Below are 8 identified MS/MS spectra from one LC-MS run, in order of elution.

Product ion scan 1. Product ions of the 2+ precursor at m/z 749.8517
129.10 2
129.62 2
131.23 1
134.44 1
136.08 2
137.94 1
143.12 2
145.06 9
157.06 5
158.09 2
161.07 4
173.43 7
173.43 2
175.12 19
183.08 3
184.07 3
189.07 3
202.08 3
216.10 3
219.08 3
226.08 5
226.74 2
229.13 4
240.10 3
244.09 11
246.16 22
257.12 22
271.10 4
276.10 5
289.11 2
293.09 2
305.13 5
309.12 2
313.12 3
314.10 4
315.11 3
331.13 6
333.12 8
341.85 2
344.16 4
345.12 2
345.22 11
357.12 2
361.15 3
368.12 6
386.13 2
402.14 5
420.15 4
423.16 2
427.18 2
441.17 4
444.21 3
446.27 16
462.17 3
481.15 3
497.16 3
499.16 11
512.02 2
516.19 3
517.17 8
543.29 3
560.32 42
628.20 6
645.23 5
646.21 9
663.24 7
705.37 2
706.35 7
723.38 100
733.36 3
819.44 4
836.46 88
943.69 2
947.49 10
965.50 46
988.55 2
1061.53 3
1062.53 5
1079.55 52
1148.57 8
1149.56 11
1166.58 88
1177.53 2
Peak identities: 175.12 is y1 +R, 246.16 is y2 +A, 345.22 is y3 +V, 446.27 is y4 +T, 560.32 is y5 +N, 723.38 is y6 +Y, 836.46 is y7 +L, 965.50 is y8 +E, 1079.55 is y9 +N, 1166.58 is y10 +S, 145.06 is b2 +SG, 202.08 is b3 +G, 333.12 is b4 +M, 420.15 is b5 +S, 663.24 is b7 +NE, 158.09 is y1-NH3, 229.13 is y2-NH3, 543.29 is y5-NH3, 705.37 is y6-H2O, 706.35 is y6-NH3, 819.44 is y7-NH3, 947.49 is y8-H2O, 1061.53 is y9-H2O, 1062.53 is y9-NH3, 1148.57 is y10-H2O, 1149.56 is y10-NH3, 184.07 is b3-H2O, 315.11 is b4-H2O, 402.14 is b5-H2O, 516.19 is b6-H2O, 517.17 is b6-NH3, 645.23 is b7-H2O, 646.21 is b7-NH3, 305.13 is a4, 161.07 is internal GM-CO, 189.07 is internal GM, 216.10 is internal NT, 219.08 is internal MS, 226.08 is internal NE-H2O, 244.09 is internal NE, 276.10 is internal GMS, 313.12 is internal SNE-H2O, 331.13 is internal SNE, 444.21 is internal SNEL, 462.17 is internal MSNE, 136.08 is imm Y
Top hit: SGGMSNELYNTVAR
Match confidence: almost certain
Competing matches: none
Formula: C61H99N19O23S
Intensity explained: 83%
Backbone bonds with an ion: 12 of 13
Order not fixed by the main ion series: S1-G2

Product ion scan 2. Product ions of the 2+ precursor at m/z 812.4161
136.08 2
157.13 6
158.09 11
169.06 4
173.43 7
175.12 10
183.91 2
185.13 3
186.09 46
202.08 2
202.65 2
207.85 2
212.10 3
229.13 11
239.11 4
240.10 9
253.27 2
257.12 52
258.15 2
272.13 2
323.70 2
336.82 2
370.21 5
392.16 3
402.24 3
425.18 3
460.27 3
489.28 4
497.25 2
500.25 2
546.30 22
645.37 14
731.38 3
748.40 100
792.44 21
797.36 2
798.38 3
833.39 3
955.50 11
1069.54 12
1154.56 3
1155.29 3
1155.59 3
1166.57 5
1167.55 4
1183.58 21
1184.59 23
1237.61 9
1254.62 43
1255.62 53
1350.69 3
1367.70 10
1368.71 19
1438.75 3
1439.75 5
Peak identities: 175.12 is y1 +R, 402.24 is y3 +IN, 489.28 is y4 +S, 546.30 is y5 +G, 645.37 is y6 +V, 792.44 is y7 +F, 955.50 is y8 +Y, 1069.54 is y9 +N, 1183.58 is y10 +N, 1254.62 is y11 +A, 1367.70 is y12 +I, 1438.75 is y13 +A, 186.09 is b2 +NA, 257.12 is b3 +A, 370.21 is b4 +I, 272.13 is y2-NH3, 1166.57 is y10-NH3, 1237.61 is y11-NH3, 1350.69 is y12-NH3, 169.06 is b2-NH3, 239.11 is b3-H2O, 240.10 is b3-NH3, 158.09 is a2, 229.13 is a3, 157.13 is internal AI-CO, 185.13 is internal AI, 258.15 is internal GSI, 392.16 is internal NNY, 425.18 is internal NYF, 136.08 is imm Y, 1184.59 is y10 iso1, 1255.62 is y11 iso1
Top hit: NAAIANNYFVGSINR
Match confidence: almost certain
Competing matches: none
Formula: C71H110N22O22
Intensity explained: 70%
Backbone bonds with an ion: 12 of 14
Order not fixed by the main ion series: N1-A2, I13-N14

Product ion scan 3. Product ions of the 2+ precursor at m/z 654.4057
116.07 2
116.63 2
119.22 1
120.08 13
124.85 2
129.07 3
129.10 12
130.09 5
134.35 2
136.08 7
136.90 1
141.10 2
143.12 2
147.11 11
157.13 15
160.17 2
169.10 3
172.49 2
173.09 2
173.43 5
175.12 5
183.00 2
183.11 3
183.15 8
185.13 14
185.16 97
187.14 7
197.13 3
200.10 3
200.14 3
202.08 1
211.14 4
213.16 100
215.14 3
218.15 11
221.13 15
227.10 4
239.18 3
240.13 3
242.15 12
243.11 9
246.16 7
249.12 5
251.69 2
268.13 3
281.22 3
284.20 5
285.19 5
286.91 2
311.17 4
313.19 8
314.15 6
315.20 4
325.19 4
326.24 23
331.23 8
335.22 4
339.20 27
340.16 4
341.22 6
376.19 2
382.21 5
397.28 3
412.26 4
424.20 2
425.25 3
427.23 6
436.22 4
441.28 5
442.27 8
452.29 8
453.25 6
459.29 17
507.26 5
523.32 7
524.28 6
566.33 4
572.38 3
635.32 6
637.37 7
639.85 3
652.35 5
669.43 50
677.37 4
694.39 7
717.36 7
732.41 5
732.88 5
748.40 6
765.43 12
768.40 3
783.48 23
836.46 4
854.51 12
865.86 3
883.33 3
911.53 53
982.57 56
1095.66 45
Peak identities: 147.11 is y1 +K, 218.15 is y2 +A, 331.23 is y3 +I, 459.29 is y4 +Q, 572.38 is y5 +I, 669.43 is y6 +P, 335.22 is y6(2+), 783.48 is y7 +N, 854.51 is y8 +A, 911.53 is y9 +G, 982.57 is y10 +A, 1095.66 is y11 +L, 213.16 is b2 +IV, 326.24 is b3 +L, 397.28 is b4 +A, 129.10 is y1-H2O, 130.09 is y1-NH3, 200.14 is y2-H2O, 441.28 is y4-H2O, 442.27 is y4-NH3, 185.16 is a2, 129.07 is internal AG, 157.13 is internal LA-CO, 183.15 is internal PI-CO, 185.13 is internal LA, 200.10 is internal AGA, 211.14 is internal PI, 242.15 is internal IQ, 243.11 is internal GAN, 284.20 is internal VLA, 313.19 is internal QIA, 314.15 is internal AGAN, 325.19 is internal NPI, 339.20 is internal PIQ, 340.16 is internal GANP, 341.22 is internal VLAG, 452.29 is internal PIQI, 453.25 is internal NPIQ, 523.32 is internal PIQIA
Top hit: IVLAGANPIQIAK
Match confidence: almost certain
Competing matches: none
Formula: C60H106N16O16
Intensity explained: 74%
Backbone bonds with an ion: 11 of 12
Order not fixed by the main ion series: I1-V2

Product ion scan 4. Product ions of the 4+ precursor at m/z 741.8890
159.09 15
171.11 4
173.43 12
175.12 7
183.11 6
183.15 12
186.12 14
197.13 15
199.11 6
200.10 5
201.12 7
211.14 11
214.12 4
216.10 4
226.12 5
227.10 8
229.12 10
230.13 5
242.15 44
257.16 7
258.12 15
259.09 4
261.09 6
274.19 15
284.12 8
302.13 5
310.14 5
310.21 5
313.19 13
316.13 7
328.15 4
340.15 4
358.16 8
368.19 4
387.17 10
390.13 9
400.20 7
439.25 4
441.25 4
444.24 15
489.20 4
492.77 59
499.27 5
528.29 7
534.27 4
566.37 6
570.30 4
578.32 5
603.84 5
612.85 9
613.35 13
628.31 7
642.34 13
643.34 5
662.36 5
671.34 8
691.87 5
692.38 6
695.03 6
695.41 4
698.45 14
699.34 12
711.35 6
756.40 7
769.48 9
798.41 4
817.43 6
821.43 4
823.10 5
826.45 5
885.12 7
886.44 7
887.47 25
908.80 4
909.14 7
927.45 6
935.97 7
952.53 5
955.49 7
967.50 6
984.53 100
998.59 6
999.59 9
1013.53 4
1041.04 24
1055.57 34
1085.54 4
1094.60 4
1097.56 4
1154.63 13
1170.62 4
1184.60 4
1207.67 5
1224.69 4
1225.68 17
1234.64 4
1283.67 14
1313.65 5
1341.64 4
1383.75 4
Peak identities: 175.12 is y1 +R, 274.19 is y2 +V, 534.27 is y4 +ME, 662.36 is y5 +K, 887.47 is y7 +PQ, 444.24 is y7(2+), 984.53 is y8 +P, 492.77 is y8(2+), 1055.57 is y9 +A, 528.29 is y9(2+), 1154.63 is y10 +V, 1283.67 is y11 +E, 642.34 is y11(2+), 691.87 is y12(2+) +V, 756.40 is y13(2+) +E, 886.44 is y15(2+) +ME, 935.97 is y16(2+) +V, 1041.04 is y18(2+) +PL, 242.15 is b3 +AAV, 313.19 is b4 +A, 499.27 is b5 +W, 628.31 is b6 +E, 699.34 is b7 +A, 1094.60 is b11, 955.49 is b18(2+), 257.16 is y2-NH3, 967.50 is y8-NH3, 927.45 is y16-NH3(2+), 171.11 is internal AV, 183.15 is internal PL-CO, 186.12 is internal GK, 201.12 is internal EV-CO, 211.14 is internal PL, 226.12 is internal PQ, 229.12 is internal EV, 230.13 is internal AW-CO, 258.12 is internal AW, 259.09 is internal EE, 261.09 is internal ME, 310.21 is internal PLV, 316.13 is internal WE, 340.15 is internal EEV-H2O, 358.16 is internal EEV, 387.17 is internal AWE, 390.13 is internal MEE, 441.25 is internal PLVM, 489.20 is internal VMEE, 570.30 is internal PLVME, 711.35 is internal PPQKME, 159.09 is imm W, 692.38 is y12(2+) iso1
Top hit: AAVAWEAGKPLVMEEVEVAPPQKMEVR
Match confidence: almost certain
Competing matches: none
Formula: C132H214N34O39S2
Intensity explained: 68%
Backbone bonds with an ion: 19 of 26
Order not fixed by the main ion series: A1-V3, G8-K9, P10-L11, M13-E14, P21-Q22, M24-E25

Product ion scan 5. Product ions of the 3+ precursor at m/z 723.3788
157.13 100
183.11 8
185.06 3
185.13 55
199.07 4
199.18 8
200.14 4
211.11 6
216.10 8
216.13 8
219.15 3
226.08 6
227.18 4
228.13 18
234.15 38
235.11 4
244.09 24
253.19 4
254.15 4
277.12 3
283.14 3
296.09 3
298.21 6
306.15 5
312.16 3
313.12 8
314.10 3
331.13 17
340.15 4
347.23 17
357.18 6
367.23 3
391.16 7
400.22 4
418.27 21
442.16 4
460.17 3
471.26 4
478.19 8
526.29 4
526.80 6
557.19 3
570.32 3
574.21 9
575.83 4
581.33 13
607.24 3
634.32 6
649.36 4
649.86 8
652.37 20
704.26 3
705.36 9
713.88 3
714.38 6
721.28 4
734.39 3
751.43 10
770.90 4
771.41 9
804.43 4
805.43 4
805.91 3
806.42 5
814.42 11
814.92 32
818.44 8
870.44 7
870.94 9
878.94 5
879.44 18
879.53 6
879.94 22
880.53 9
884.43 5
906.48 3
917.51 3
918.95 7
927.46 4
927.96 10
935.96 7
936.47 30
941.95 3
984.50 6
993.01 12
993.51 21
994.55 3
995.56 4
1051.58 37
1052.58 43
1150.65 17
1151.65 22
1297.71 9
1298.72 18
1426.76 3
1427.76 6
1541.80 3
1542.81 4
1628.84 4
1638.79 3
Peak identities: 234.15 is y2 +SK, 347.23 is y3 +L, 418.27 is y4 +A, 581.33 is y5 +Y, 652.37 is y6 +A, 751.43 is y7 +V, 879.53 is y8 +K, 994.55 is y9 +D, 1051.58 is y10 +G, 526.29 is y10(2+), 1150.65 is y11 +V, 575.83 is y11(2+), 1297.71 is y12 +F, 649.36 is y12(2+), 1426.76 is y13 +E, 713.88 is y13(2+), 770.90 is y14(2+) +N, 814.42 is y15(2+) +S, 878.94 is y16(2+) +E, 935.96 is y17(2+) +N, 185.13 is b2 +AL, 298.21 is b3 +L, 216.13 is y2-H2O, 805.91 is y15-NH3(2+), 927.46 is y17-NH3(2+), 157.13 is a2, 199.18 is internal LL-CO, 200.14 is internal LN-CO, 216.10 is internal NE-CO, 226.08 is internal NE-H2O, 227.18 is internal LL, 228.13 is internal LN, 235.11 is internal AY, 244.09 is internal NE, 277.12 is internal EF, 306.15 is internal AYA, 313.12 is internal NES-H2O, 331.13 is internal NES, 357.18 is internal LNE, 391.16 is internal NEF, 400.22 is internal VGDK, 460.17 is internal ESNE, 478.19 is internal SNEF, 806.42 is y15-NH3(2+) iso1, 1052.58 is y10 iso1, 1151.65 is y11 iso1
Top hit: ALLNESNEFVGDKVAYALSK
Match confidence: almost certain
Competing matches: none
Formula: C97H154N24O32
Intensity explained: 61%
Backbone bonds with an ion: 17 of 19
Order not fixed by the main ion series: A1-L2, S19-K20

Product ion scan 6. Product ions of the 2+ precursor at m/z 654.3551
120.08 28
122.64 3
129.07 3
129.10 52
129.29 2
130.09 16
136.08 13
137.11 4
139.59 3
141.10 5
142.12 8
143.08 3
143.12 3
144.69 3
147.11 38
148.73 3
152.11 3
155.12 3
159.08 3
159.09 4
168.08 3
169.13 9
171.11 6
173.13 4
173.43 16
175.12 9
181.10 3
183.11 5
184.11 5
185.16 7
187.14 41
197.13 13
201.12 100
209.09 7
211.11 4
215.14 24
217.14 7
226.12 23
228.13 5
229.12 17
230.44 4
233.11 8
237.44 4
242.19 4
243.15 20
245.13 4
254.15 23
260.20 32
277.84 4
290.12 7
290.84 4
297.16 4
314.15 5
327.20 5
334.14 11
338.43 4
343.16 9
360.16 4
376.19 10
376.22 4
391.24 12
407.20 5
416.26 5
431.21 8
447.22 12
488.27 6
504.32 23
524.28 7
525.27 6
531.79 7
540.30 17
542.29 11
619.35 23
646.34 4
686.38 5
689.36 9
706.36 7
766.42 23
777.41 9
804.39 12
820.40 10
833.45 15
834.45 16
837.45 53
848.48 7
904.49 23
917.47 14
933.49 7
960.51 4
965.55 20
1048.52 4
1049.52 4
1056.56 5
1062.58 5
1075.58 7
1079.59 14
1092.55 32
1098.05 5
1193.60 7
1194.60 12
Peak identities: 147.11 is y1 +K, 260.20 is y2 +L, 391.24 is y3 +M, 504.32 is y4 +L, 619.35 is y5 +D, 766.42 is y6 +F, 837.45 is y7 +A, 965.55 is y8 +K, 1079.59 is y9 +N, 540.30 is y9(2+), 229.12 is b2 +DI, 343.16 is b3 +N, 542.29 is b5 +KA, 689.36 is b6 +F, 804.39 is b7 +D, 917.47 is b8 +L, 1048.52 is b9 +M, 129.10 is y1-H2O, 130.09 is y1-NH3, 242.19 is y2-H2O, 531.79 is y9-NH3(2+), 211.11 is b2-H2O, 524.28 is b5-H2O, 525.27 is b5-NH3, 201.12 is a2, 217.14 is internal LM-CO, 228.13 is internal IN, 243.15 is internal NK, 245.13 is internal LM, 334.14 is internal AFD, 360.16 is internal DLM, 376.19 is internal FDL, 447.22 is internal AFDL, 120.08 is imm F, 1049.52 is b9 iso1
Top hit: DINKAFDLMLK
Match confidence: almost certain
Competing matches: none
Formula: C59H98N14O17S
Intensity explained: 55%
Backbone bonds with an ion: 9 of 10
Order not fixed by the main ion series: D1-I2

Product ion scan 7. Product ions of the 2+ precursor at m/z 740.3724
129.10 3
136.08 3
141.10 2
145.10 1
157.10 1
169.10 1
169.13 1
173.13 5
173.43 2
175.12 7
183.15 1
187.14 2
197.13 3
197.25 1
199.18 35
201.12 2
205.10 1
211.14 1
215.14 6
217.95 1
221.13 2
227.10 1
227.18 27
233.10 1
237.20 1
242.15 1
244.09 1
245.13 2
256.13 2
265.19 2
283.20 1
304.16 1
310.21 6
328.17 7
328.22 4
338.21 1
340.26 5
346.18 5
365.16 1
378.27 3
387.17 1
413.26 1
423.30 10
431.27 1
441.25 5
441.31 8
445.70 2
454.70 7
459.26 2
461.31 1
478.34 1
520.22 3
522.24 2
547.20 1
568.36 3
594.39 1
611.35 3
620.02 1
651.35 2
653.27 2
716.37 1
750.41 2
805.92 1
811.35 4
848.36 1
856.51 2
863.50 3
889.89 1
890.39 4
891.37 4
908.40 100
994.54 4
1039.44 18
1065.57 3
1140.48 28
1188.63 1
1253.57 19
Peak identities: 175.12 is y1 +R, 304.16 is y2 +E, 522.24 is y4 +SM, 653.27 is y5 +M, 811.35 is y7 +AS, 908.40 is y8 +P, 454.70 is y8(2+), 1039.44 is y9 +M, 520.22 is y9(2+), 1140.48 is y10 +T, 1253.57 is y11 +L, 227.18 is b2 +LI, 340.26 is b3 +L, 441.31 is b4 +T, 890.39 is y8-H2O, 891.37 is y8-NH3, 445.70 is y8-H2O(2+), 423.30 is b4-H2O, 199.18 is a2, 141.10 is internal PA-CO, 169.10 is internal PA, 187.14 is internal LT-CO, 197.13 is internal LT-H2O, 205.10 is internal TM-CO, 215.14 is internal LT, 233.10 is internal TM, 256.13 is internal PAS, 310.21 is internal ILT-H2O, 328.17 is internal LTM-H2O, 328.22 is internal ILT, 346.18 is internal LTM, 387.17 is internal MPAS, 459.26 is internal ILTM
Top hit: LILTMPASMSMER
Match confidence: almost certain
Competing matches: none
Formula: C62H110N16O19S3
Intensity explained: 80%
Backbone bonds with an ion: 9 of 12
Order not fixed by the main ion series: A7-S8, S10-M11

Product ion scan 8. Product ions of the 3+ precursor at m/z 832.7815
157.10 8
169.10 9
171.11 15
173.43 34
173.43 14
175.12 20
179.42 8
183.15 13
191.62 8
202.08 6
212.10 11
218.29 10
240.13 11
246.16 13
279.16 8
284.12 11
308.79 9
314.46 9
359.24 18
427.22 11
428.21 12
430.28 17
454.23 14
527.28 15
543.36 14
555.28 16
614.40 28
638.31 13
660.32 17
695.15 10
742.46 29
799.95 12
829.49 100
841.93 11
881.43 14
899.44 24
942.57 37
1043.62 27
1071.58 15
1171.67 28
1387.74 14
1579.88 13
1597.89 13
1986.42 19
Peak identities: 175.12 is y1 +R, 246.16 is y2 +A, 359.24 is y3 +L, 430.28 is y4 +A, 543.36 is y5 +L, 614.40 is y6 +A, 742.46 is y7 +Q, 829.49 is y8 +S, 942.57 is y9 +I, 1043.62 is y10 +T, 1171.67 is y11 +Q, 1597.89 is y15, 171.11 is b2 +VA, 660.32 is b7, 899.44 is b10 +PAA, 1579.88 is y15-H2O, 428.21 is b5-H2O, 527.28 is b6-H2O, 881.43 is b10-H2O, 169.10 is internal PA, 240.13 is internal PAA, 284.12 is internal DPA, 427.22 is internal PLSE, 555.28 is internal PLSEQ
Top hit: VATSSVDPAAPLSEQTISQALALAR
Match confidence: almost certain
Competing matches: none
Formula: C107H182N30O38
Intensity explained: 68%
Backbone bonds with an ion: 14 of 24
Order not fixed by the main ion series: V1-A2, T3-D7, P8-A10, P11-E14

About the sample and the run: Protease: trypsin. Run on Orbitrap Fusion, fragmented with HCD.